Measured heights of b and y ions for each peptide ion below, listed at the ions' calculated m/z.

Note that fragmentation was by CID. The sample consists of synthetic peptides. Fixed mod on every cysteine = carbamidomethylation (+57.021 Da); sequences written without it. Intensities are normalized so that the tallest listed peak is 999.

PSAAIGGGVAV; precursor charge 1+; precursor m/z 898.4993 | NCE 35
    mz:781.42 ab:789 (b10)
    mz:714.41 ab:40 (y9)
    mz:710.38 ab:999 (b9)
    mz:643.38 ab:40 (y8)
    mz:611.31 ab:440 (b8)
    mz:572.34 ab:70 (y7)
    mz:554.29 ab:50 (b7)
    mz:497.27 ab:50 (b6)
    mz:459.26 ab:30 (y6)
    mz:440.25 ab:150 (b5)
    mz:327.17 ab:60 (b4)

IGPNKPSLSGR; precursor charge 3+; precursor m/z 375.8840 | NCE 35
    mz:616.34 ab:30 (y6)
    mz:519.29 ab:10 (y5)
    mz:506.78 ab:599 (y10++)
    mz:478.27 ab:969 (y9++)
    mz:432.26 ab:20 (y4)
    mz:429.74 ab:30 (y8++)
    mz:404.24 ab:10 (b8++)
    mz:319.17 ab:999 (y3)
    mz:308.67 ab:30 (y6++)
    mz:304.18 ab:50 (b6++)
    mz:171.11 ab:90 (b2)

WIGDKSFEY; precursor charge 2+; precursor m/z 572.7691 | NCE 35
    mz:963.46 ab:200 (b8)
    mz:958.45 ab:30 (y8)
    mz:845.37 ab:999 (y7)
    mz:834.41 ab:50 (b7)
    mz:788.35 ab:20 (y6)
    mz:673.32 ab:20 (y5)
    mz:600.31 ab:10 (b5)
    mz:545.22 ab:20 (y4)
    mz:482.23 ab:90 (b8++)
    mz:472.22 ab:20 (b4)
    mz:458.19 ab:10 (y3)
    mz:311.12 ab:30 (y2)
    mz:300.66 ab:40 (b5++)
    mz:300.17 ab:230 (b2)
    mz:182.08 ab:110 (y1)

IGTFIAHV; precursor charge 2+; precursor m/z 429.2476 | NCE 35
    mz:744.40 ab:707 (y7)
    mz:740.41 ab:122 (b7)
    mz:687.38 ab:999 (y6)
    mz:603.35 ab:73 (b6)
    mz:586.33 ab:901 (y5)
    mz:532.31 ab:244 (b5)
    mz:439.27 ab:731 (y4)
    mz:419.23 ab:219 (b4)
    mz:370.71 ab:390 (b7++)
    mz:344.19 ab:536 (y6++)
    mz:326.18 ab:560 (y3)
    mz:293.67 ab:122 (y5++)
    mz:272.16 ab:317 (b3)
    mz:255.15 ab:171 (y2)
    mz:171.11 ab:341 (b2)

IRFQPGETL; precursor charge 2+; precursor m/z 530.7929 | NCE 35
    mz:929.48 ab:110 (b8)
    mz:828.44 ab:509 (b7)
    mz:791.39 ab:70 (y7)
    mz:699.39 ab:40 (b6)
    mz:644.33 ab:10 (y6)
    mz:642.37 ab:20 (b5)
    mz:545.32 ab:999 (b4)
    mz:516.27 ab:969 (y5)
    mz:474.25 ab:40 (y8++)
    mz:465.25 ab:839 (b8++)
    mz:417.26 ab:50 (b3)
    mz:414.72 ab:70 (b7++)
    mz:270.19 ab:60 (b2)
    mz:233.15 ab:260 (y2)